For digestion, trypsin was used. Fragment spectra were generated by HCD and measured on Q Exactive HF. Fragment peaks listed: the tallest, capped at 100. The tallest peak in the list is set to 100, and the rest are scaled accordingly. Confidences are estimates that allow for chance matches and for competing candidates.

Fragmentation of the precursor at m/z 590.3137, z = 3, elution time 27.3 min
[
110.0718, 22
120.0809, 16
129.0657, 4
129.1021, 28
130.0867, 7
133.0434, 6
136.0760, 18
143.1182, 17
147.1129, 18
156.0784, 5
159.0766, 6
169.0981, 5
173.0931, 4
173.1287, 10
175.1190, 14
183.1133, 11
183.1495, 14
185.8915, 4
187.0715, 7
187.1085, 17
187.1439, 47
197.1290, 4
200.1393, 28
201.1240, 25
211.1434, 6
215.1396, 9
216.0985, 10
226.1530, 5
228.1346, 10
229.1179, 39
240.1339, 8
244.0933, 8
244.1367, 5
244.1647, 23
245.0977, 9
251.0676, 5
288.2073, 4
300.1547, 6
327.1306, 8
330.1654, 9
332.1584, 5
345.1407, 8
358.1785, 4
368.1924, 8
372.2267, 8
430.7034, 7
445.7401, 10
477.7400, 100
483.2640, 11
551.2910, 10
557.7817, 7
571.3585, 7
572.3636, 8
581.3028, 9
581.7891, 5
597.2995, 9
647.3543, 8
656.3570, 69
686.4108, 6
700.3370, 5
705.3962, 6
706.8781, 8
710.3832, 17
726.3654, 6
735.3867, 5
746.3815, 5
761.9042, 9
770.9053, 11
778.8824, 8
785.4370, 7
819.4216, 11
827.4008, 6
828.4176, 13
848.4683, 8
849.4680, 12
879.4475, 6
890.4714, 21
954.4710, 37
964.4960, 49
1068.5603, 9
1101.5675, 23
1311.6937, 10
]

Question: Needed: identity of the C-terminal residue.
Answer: Lysine, symbol K.

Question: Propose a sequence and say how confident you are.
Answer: IDAGTPITNTHYIGAPK
Reliability: near certain, 99%
Competing matches: none found

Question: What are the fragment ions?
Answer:
110.0718 → imm. H
129.1021 → y1-H2O
130.0867 → y1-NH3
136.0760 → imm. Y
147.1129 → y1
201.1240 → a2
226.1530 → y2-H2O
229.1179 → b2
244.0933 → internal DAG
244.1647 → y2
300.1547 → b3
345.1407 → internal DAGT
372.2267 → y4
551.2910 → y10²⁺
647.3543 → y12-H2O²⁺
656.3570 → y12²⁺
706.8781 → y13²⁺
735.3867 → y14²⁺
761.9042 → y15-H2O²⁺
770.9053 → y15²⁺
785.4370 → y7
819.4216 → y16-H2O²⁺
828.4176 → y16²⁺
1101.5675 → y10
1311.6937 → y12